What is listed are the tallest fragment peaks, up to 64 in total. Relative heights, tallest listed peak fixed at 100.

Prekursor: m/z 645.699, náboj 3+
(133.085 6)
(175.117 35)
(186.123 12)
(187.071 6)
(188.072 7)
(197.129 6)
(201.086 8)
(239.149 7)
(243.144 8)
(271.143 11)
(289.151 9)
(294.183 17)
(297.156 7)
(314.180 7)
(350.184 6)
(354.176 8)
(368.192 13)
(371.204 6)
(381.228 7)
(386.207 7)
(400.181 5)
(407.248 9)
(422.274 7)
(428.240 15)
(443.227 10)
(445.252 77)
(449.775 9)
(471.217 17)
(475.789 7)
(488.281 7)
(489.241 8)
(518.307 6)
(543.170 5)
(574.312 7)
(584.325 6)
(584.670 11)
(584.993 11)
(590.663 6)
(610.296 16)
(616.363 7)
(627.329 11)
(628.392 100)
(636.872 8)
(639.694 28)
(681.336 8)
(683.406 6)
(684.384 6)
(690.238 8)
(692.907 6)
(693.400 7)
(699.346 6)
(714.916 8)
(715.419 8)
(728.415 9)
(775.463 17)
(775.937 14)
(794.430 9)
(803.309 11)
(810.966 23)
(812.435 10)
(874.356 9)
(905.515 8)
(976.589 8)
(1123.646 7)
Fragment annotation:
294.183  y2 +KF
422.274  y3 +K
976.589  y8
1123.646  y9 +F
810.966  y16^2
187.071  b2 +EG
386.207  b4 +KA
443.227  b5 +G
699.346  b9
812.435  b10 +L
297.156  b3-18
368.192  b4-18
681.336  b9-18
794.430  b10-18
684.384  b15-18^2
639.694  prec-18^3
Possible identities: {"EGKAGGAAGLFAKQVQKKF": "very high, 98%"}
Explained intensity: 22%; Bond coverage: 9 of 18; Taxon: Homo sapiens; Precursor neutral mass: 1934.075 Da; Residues whose order the peaks leave open: E1-G2, G6-G9, A12-Q16, K18-F19

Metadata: The sample was taken from Homo sapiens. Recorded for this sample: material: blood serum; clinical group: healthy; extract: endogenous peptides (below 10 kDa ultrafiltrate, C18 desalted). Digestion enzyme: none used. The spectra were recorded on Q Exactive HF.